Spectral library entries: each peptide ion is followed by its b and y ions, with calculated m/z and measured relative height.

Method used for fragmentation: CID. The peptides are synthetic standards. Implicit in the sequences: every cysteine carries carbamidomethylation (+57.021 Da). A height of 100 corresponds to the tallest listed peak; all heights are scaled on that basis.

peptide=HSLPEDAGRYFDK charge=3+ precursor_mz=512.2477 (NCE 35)
> 147.113[5%] = y(1)
> 205.108[1%] = y(3)++
> 218.121[1%] = b(4)++
> 225.098[24%] = b(2)
> 262.140[7%] = y(2)
> 282.642[1%] = b(5)++
> 338.182[15%] = b(3)
> 340.156[3%] = b(6)++
> 364.690[1%] = y(5)++
> 375.674[1%] = b(7)++
> 393.201[2%] = y(6)++
> 404.185[1%] = b(8)++
> 409.208[3%] = y(3)
> 428.719[4%] = y(7)++
> 435.235[2%] = b(4)
> 482.236[9%] = b(9)++
> 486.233[24%] = y(8)++
> 550.754[3%] = y(9)++
> 564.278[15%] = b(5)
> 572.271[4%] = y(4)
> 599.280[46%] = y(10)++
> 637.302[13%] = b(11)++
> 655.822[62%] = y(11)++
> 679.305[58%] = b(6)
> 694.815[100%] = b(12)++
> 699.338[92%] = y(12)++
> 728.373[4%] = y(5)
> 750.342[2%] = b(7)
> 785.394[5%] = y(6)
> 807.363[1%] = b(8)
> 856.431[4%] = y(7)
> 963.464[1%] = b(9)
> 971.458[3%] = y(8)
> 1100.501[1%] = y(9)
> 1126.528[1%] = b(10)
> 1197.553[2%] = y(10)

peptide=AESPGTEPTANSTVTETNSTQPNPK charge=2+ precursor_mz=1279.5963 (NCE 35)
> 385.172[1%] = b(4)
> 442.193[1%] = b(5)
> 455.261[9%] = y(4)
> 543.241[2%] = b(6)
> 583.320[2%] = y(5)
> 672.284[10%] = b(7)
> 684.367[2%] = y(6)
> 708.852[1%] = y(13)++
> 769.336[1%] = b(8)
> 771.400[9%] = y(7)
> 809.389[1%] = y(15)++
> 870.384[2%] = b(9)
> 885.442[5%] = y(8)
> 895.432[1%] = y(17)++
> 941.421[6%] = b(10)
> 943.958[5%] = y(18)++
> 986.490[13%] = y(9)
> 1055.464[4%] = b(11)
> 1059.003[2%] = y(20)++
> 1087.514[1%] = y(21)++
> 1115.533[5%] = y(10)
> 1136.040[100%] = y(22)++
> 1142.496[3%] = b(12)
> 1179.556[45%] = y(23)++
> 1216.580[30%] = y(11)
> 1243.544[5%] = b(13)
> 1315.649[6%] = y(12)
> 1342.612[12%] = b(14)
> 1416.697[6%] = y(13)
> 1443.660[2%] = b(15)
> 1503.729[9%] = y(14)
> 1572.702[4%] = b(16)
> 1617.771[10%] = y(15)
> 1673.750[4%] = b(17)
> 1688.809[4%] = y(16)
> 1787.793[1%] = b(18)
> 1789.856[2%] = y(17)
> 1874.825[1%] = b(19)
> 1886.909[28%] = y(18)
> 1975.873[1%] = b(20)

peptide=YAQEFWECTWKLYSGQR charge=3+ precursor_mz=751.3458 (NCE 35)
> 224.119[1%] = y(4)++
> 235.108[4%] = b(2)
> 303.178[1%] = y(2)
> 305.651[1%] = y(5)++
> 360.199[3%] = y(3)
> 362.193[1%] = y(6)++
> 363.166[7%] = b(3)
> 426.240[5%] = y(7)++
> 447.231[12%] = y(4)
> 492.209[9%] = b(4)
> 519.280[3%] = y(8)++
> 569.804[6%] = y(9)++
> 610.294[17%] = y(5)
> 639.277[10%] = b(5)
> 649.819[12%] = y(10)++
> 714.340[38%] = y(11)++
> 723.378[15%] = y(6)
> 807.380[90%] = y(12)++
> 821.872[8%] = b(12)++
> 825.357[6%] = b(6)
> 851.473[2%] = y(7)
> 880.914[100%] = y(13)++
> 903.403[3%] = b(13)++
> 946.919[23%] = b(14)++
> 954.399[3%] = b(7)
> 1037.553[1%] = y(8)
> 1039.459[1%] = b(16)++
> 1114.430[1%] = b(8)
> 1138.600[1%] = y(9)
> 1215.478[1%] = b(9)
> 1298.631[1%] = y(10)
> 1401.557[3%] = b(10)
> 1427.674[1%] = y(11)
> 1529.652[1%] = b(11)
> 1613.753[1%] = y(12)
> 1642.736[1%] = b(12)

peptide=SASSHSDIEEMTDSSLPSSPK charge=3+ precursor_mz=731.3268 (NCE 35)
> 244.166[7%] = y(2)
> 246.108[1%] = b(3)
> 258.145[1%] = y(5)++
> 331.198[6%] = y(3)
> 333.140[1%] = b(4)
> 358.203[1%] = y(7)++
> 393.175[1%] = b(8)++
> 401.719[1%] = y(8)++
> 418.230[2%] = y(4)
> 457.696[2%] = b(9)++
> 459.232[2%] = y(9)++
> 470.199[2%] = b(5)
> 509.756[5%] = y(10)++
> 515.282[100%] = y(5)
> 522.217[12%] = b(10)++
> 557.231[4%] = b(6)
> 575.276[6%] = y(11)++
> 587.738[16%] = b(11)++
> 628.366[27%] = y(6)
> 638.262[19%] = b(12)++
> 639.798[3%] = y(12)++
> 695.775[52%] = b(13)++
> 704.319[5%] = y(13)++
> 715.398[39%] = y(7)
> 739.291[7%] = b(14)++
> 782.807[37%] = b(15)++
> 785.342[7%] = b(8)
> 802.430[29%] = y(8)
> 818.375[2%] = y(15)++
> 861.891[1%] = y(16)++
> 887.875[4%] = b(17)++
> 914.385[10%] = b(9)
> 917.457[25%] = y(9)
> 930.420[2%] = y(17)++
> 931.391[27%] = b(18)++
> 973.936[3%] = y(18)++
> 974.907[59%] = b(19)++
> 1017.452[4%] = y(19)++
> 1018.505[19%] = y(10)
> 1043.428[16%] = b(10)
> 1149.546[3%] = y(11)
> 1174.468[8%] = b(11)
> 1275.516[2%] = b(12)
> 1278.588[1%] = y(12)
> 1390.543[1%] = b(13)
> 1477.575[1%] = b(14)

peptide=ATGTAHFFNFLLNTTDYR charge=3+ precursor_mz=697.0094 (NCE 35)
> 227.108[1%] = y(3)++
> 331.161[1%] = b(4)
> 338.182[38%] = y(2)
> 417.201[1%] = b(8)++
> 441.719[7%] = y(7)++
> 453.209[11%] = y(3)
> 474.222[1%] = b(9)++
> 498.261[4%] = y(8)++
> 539.257[11%] = b(6)
> 547.756[18%] = b(10)++
> 554.257[27%] = y(4)
> 571.796[3%] = y(9)++
> 604.298[81%] = b(11)++
> 628.817[3%] = y(10)++
> 655.305[21%] = y(5)
> 660.840[100%] = b(12)++
> 717.862[20%] = b(13)++
> 768.386[36%] = b(14)++
> 769.348[75%] = y(6)
> 775.886[1%] = y(12)++
> 818.910[6%] = b(15)++
> 833.394[3%] = b(8)
> 844.415[1%] = y(13)++
> 876.423[19%] = b(16)++
> 879.934[1%] = y(14)++
> 882.432[35%] = y(7)
> 930.457[1%] = y(15)++
> 947.437[3%] = b(9)
> 957.955[3%] = b(17)++
> 958.968[4%] = y(16)++
> 995.516[5%] = y(8)
> 1094.505[9%] = b(10)
> 1142.584[1%] = y(9)
> 1207.589[14%] = b(11)
> 1256.627[1%] = y(10)
> 1320.674[5%] = b(12)
> 1434.716[1%] = b(13)

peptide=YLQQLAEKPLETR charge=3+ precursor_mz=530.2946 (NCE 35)
> 175.119[1%] = y(1)
> 203.108[1%] = y(3)++
> 276.167[5%] = y(2)
> 277.155[9%] = b(2)
> 308.177[4%] = y(5)++
> 372.224[3%] = y(6)++
> 405.209[3%] = y(3)
> 405.213[3%] = b(3)
> 436.745[2%] = y(7)++
> 472.264[10%] = y(8)++
> 487.769[1%] = b(8)++
> 518.293[2%] = y(4)
> 533.272[1%] = b(4)
> 536.295[1%] = b(9)++
> 592.835[9%] = y(10)++
> 592.837[9%] = b(10)++
> 615.346[9%] = y(5)
> 646.356[2%] = b(5)
> 656.865[1%] = y(11)++
> 657.359[100%] = b(11)++
> 707.882[1%] = b(12)++
> 713.407[14%] = y(12)++
> 717.393[1%] = b(6)
> 743.441[1%] = y(6)
> 846.436[3%] = b(7)
> 872.484[1%] = y(7)
> 943.521[1%] = y(8)
> 974.531[1%] = b(8)
> 1056.605[1%] = y(9)
> 1071.583[1%] = b(9)
> 1184.663[1%] = y(10)
> 1184.667[1%] = b(10)

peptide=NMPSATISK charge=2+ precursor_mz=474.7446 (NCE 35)
> 147.113[1%] = y(1)
> 234.145[1%] = y(2)
> 246.091[34%] = b(2)
> 260.160[1%] = y(5)++
> 343.143[1%] = b(3)
> 347.229[1%] = y(3)
> 352.203[15%] = y(7)++
> 417.723[2%] = y(8)++
> 430.175[1%] = b(4)
> 448.277[1%] = y(4)
> 501.213[1%] = b(5)
> 519.314[1%] = y(5)
> 602.260[1%] = b(6)
> 606.346[1%] = y(6)
> 703.398[100%] = y(7)
> 715.344[1%] = b(7)
> 802.376[1%] = b(8)
> 834.439[1%] = y(8)

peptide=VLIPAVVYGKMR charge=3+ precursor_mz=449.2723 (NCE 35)
> 175.119[1%] = y(1)
> 213.160[20%] = b(2)
> 246.142[1%] = y(4)++
> 306.159[1%] = y(2)
> 326.244[7%] = b(3)
> 377.207[1%] = y(6)++
> 423.297[1%] = b(4)
> 426.742[1%] = y(7)++
> 434.254[1%] = y(3)
> 462.260[1%] = y(8)++
> 491.276[1%] = y(4)
> 494.334[1%] = b(5)
> 510.787[100%] = y(9)++
> 520.829[1%] = b(10)++
> 567.329[87%] = y(10)++
> 586.349[1%] = b(11)++
> 593.402[1%] = b(6)
> 623.871[8%] = y(11)++
> 654.339[1%] = y(5)
> 692.471[1%] = b(7)
> 753.408[1%] = y(6)
> 852.476[1%] = y(7)
> 855.534[1%] = b(8)
> 923.513[1%] = y(8)
> 1020.566[1%] = y(9)

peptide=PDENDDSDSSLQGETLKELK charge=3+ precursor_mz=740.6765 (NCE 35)
> 213.087[4%] = b(2)
> 259.171[3%] = y(4)++
> 260.197[6%] = y(2)
> 315.713[2%] = y(5)++
> 342.130[8%] = b(3)
> 366.237[5%] = y(6)++
> 389.239[12%] = y(3)
> 456.173[8%] = b(4)
> 459.269[8%] = y(8)++
> 517.334[7%] = y(4)
> 523.298[14%] = y(9)++
> 571.199[25%] = b(5)
> 623.356[9%] = y(11)++
> 630.419[9%] = y(5)
> 666.872[20%] = y(12)++
> 686.226[24%] = b(6)
> 724.386[37%] = y(13)++
> 731.466[100%] = y(6)
> 767.902[21%] = y(14)++
> 773.258[5%] = b(7)
> 825.415[36%] = y(15)++
> 860.509[22%] = y(7)
> 882.929[8%] = y(16)++
> 888.285[13%] = b(8)
> 917.530[38%] = y(8)
> 939.950[32%] = y(17)++
> 975.317[6%] = b(9)
> 980.916[40%] = b(18)++
> 1045.589[29%] = y(9)
> 1061.985[54%] = y(19)++
> 1062.349[54%] = b(10)
> 1158.673[4%] = y(10)
> 1175.433[7%] = b(11)
> 1245.705[3%] = y(11)
> 1332.737[3%] = y(12)
> 1360.514[1%] = b(13)
> 1447.764[1%] = y(13)
> 1489.556[1%] = b(14)
> 1703.688[1%] = b(16)

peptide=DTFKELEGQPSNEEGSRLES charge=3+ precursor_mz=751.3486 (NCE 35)
> 217.082[2%] = b(2)
> 235.092[2%] = y(2)
> 296.158[1%] = y(5)++
> 311.148[1%] = b(5)++
> 348.177[4%] = y(3)
> 364.150[1%] = b(3)
> 389.190[1%] = y(7)++
> 432.211[1%] = b(7)++
> 453.712[1%] = y(8)++
> 460.722[3%] = b(8)++
> 492.245[3%] = b(4)
> 504.278[7%] = y(4)
> 510.733[4%] = y(9)++
> 524.751[24%] = b(9)++
> 554.249[1%] = y(10)++
> 573.277[3%] = b(10)++
> 591.310[5%] = y(5)
> 602.776[100%] = y(11)++
> 616.793[5%] = b(11)++
> 621.288[2%] = b(5)
> 648.331[21%] = y(6)
> 666.805[7%] = y(12)++
> 673.815[10%] = b(12)++
> 695.316[47%] = y(13)++
> 734.372[17%] = b(6)
> 738.336[17%] = b(13)++
> 759.837[3%] = y(14)++
> 777.374[17%] = y(7)
> 802.857[15%] = b(14)++
> 816.379[3%] = y(15)++
> 831.368[4%] = b(15)++
> 863.415[45%] = b(7)
> 874.884[8%] = b(16)++
> 880.900[3%] = y(16)++
> 906.416[9%] = y(8)
> 920.436[7%] = b(8)
> 944.948[6%] = y(17)++
> 952.935[46%] = b(17)++
> 1009.477[66%] = b(18)++
> 1018.482[5%] = y(18)++
> 1020.459[6%] = y(9)
> 1048.495[84%] = b(9)
> 1073.998[51%] = b(19)++
> 1107.491[3%] = y(10)
> 1145.547[1%] = b(10)
> 1204.544[27%] = y(11)
> 1232.579[2%] = b(11)
> 1332.603[1%] = y(12)
> 1346.622[1%] = b(12)
> 1389.624[1%] = y(13)
> 1475.665[1%] = b(13)

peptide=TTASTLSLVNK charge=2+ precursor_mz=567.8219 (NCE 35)
> 203.103[23%] = b(2)
> 261.156[24%] = y(2)
> 274.140[4%] = b(3)
> 337.216[1%] = y(6)++
> 360.224[26%] = y(3)
> 361.172[13%] = b(4)
> 431.256[1%] = y(8)++
> 462.219[6%] = b(5)
> 466.774[17%] = y(9)++
> 473.308[23%] = y(4)
> 517.298[4%] = y(10)++
> 560.340[78%] = y(5)
> 575.304[6%] = b(6)
> 662.336[6%] = b(7)
> 673.424[65%] = y(6)
> 774.472[36%] = y(7)
> 775.420[15%] = b(8)
> 861.504[46%] = y(8)
> 874.488[25%] = b(9)
> 932.541[100%] = y(9)
> 988.531[10%] = b(10)
> 1033.589[3%] = y(10)

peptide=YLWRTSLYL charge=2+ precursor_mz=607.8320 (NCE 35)
> 277.155[17%] = b(2)
> 295.165[36%] = y(2)
> 310.171[1%] = b(4)++
> 404.211[1%] = b(6)++
> 408.249[4%] = y(3)
> 460.753[8%] = b(7)++
> 463.234[5%] = b(3)
> 469.758[2%] = y(7)++
> 495.281[2%] = y(4)
> 526.300[2%] = y(8)++
> 542.285[100%] = b(8)++
> 596.329[5%] = y(5)
> 619.335[8%] = b(4)
> 720.383[5%] = b(5)
> 752.430[10%] = y(6)
> 807.415[12%] = b(6)
> 920.499[75%] = b(7)
> 938.509[43%] = y(7)
> 1051.594[1%] = y(8)
> 1083.562[19%] = b(8)